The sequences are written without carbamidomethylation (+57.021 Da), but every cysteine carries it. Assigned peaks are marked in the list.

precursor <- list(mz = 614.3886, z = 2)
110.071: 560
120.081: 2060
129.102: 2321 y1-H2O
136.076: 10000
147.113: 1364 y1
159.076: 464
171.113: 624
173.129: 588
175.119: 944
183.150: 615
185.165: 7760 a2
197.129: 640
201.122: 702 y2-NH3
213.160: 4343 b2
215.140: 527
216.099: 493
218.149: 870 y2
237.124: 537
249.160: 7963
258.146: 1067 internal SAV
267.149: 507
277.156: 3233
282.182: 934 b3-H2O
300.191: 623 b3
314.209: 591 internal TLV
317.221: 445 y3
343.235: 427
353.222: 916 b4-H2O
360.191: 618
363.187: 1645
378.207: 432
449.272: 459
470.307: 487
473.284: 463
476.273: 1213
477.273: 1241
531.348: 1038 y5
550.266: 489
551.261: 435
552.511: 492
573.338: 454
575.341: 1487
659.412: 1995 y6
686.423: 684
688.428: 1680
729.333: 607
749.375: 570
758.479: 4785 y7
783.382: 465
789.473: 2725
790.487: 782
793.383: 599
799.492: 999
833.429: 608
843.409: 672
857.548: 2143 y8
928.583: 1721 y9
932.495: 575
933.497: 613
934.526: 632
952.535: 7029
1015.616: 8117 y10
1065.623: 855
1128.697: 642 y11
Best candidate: VLSAVVQTLVAK
Probability: 99%
Modifications: none
Theoretical neutral mass: 1226.7598 Da
Mass error: +2.3 ppm
Share of listed intensity explained: 41%
Cleavages seen: 10 of 11
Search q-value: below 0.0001
Protein: Histone-lysine N-methyltransferase, H3 lysine-36 specific (NSD1, Q96L73)
Residues: 2424-2435
Species: Homo sapiens
Neutral mass: 1226.763 Da
Stretches of unproven order: T8-L9

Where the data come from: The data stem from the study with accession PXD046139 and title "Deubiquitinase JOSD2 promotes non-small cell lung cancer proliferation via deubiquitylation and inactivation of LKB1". The biological source of the sample is Homo sapiens. Recorded for this sample: material: cell lysate affinity pull-down. The sample was digested using trypsin. Acquisition: HCD on Q Exactive Plus.